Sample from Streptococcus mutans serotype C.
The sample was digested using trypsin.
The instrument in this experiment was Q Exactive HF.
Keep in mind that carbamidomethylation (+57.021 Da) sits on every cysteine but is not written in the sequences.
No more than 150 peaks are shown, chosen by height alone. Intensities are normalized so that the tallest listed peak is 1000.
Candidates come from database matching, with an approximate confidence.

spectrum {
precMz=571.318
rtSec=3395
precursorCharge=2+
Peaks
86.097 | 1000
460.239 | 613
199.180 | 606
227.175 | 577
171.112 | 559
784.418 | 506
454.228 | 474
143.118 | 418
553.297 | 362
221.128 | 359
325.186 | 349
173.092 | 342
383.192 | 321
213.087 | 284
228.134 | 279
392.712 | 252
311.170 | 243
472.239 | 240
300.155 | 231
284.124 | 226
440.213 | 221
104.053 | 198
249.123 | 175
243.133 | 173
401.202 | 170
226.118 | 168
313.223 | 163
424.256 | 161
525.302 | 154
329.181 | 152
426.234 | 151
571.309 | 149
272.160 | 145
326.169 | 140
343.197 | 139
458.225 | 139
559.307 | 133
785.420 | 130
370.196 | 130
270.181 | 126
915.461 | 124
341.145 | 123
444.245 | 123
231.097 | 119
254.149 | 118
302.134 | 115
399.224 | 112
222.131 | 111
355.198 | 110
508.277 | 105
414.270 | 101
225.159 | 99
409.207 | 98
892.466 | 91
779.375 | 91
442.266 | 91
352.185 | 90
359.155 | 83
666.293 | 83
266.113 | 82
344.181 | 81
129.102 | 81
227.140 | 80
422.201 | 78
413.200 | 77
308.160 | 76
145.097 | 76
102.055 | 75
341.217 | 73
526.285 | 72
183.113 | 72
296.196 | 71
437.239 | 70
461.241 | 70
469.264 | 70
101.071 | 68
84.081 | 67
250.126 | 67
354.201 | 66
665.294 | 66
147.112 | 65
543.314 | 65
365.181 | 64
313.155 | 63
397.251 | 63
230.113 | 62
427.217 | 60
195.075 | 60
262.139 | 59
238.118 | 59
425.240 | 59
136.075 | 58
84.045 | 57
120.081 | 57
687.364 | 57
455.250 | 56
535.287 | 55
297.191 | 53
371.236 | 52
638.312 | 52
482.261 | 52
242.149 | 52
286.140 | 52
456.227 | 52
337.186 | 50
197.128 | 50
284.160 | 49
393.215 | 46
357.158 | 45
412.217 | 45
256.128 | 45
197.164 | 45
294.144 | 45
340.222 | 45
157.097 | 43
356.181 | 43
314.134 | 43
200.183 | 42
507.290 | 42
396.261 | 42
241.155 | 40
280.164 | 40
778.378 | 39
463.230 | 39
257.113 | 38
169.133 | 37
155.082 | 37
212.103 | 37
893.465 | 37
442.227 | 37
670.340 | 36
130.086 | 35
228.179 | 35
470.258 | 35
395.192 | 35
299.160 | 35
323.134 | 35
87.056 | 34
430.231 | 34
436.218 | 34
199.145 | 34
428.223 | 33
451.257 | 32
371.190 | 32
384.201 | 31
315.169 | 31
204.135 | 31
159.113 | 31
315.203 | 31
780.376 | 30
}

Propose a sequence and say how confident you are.
LLMPQVPTDK
Confidence in the match: confident
Lower-ranked matches: none

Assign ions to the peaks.
147.112 = y1, 262.139 = y2, 460.239 = y4, 559.307 = y5, 687.364 = y6, 784.418 = y7, 392.712 = y7++, 915.461 = y8, 227.175 = b2, 129.102 = y1-H2O, 130.086 = y1-NH3, 442.227 = y4-H2O, 670.340 = y6-NH3, 384.201 = y7-NH3++, 199.180 = a2, 314.134 = internal PTD, 325.186 = internal PQV, 357.158 = internal MPQ, 413.200 = internal VPTD, 426.234 = internal QVPT, 456.227 = internal MPQV, 638.312 = internal PQVPTD, 84.045 = Q-NH3 immonium, 84.081 = K-NH3 immonium, 86.097 = L/I immonium, 101.071 = Q immonium, 104.053 = M immonium, 200.183 = a2 isotope, 228.179 = b2 isotope, 393.215 = y7++ isotope, 461.241 = y4 isotope, 785.420 = y7 isotope

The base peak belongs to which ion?
m/z 86.097 is L/I immonium: the immonium ion of leucine or isoleucine.

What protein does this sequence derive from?
Branched-chain-amino-acid aminotransferase (IGS65_002285, A0AAX1K3V3), residues 89 to 98.

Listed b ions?
b2.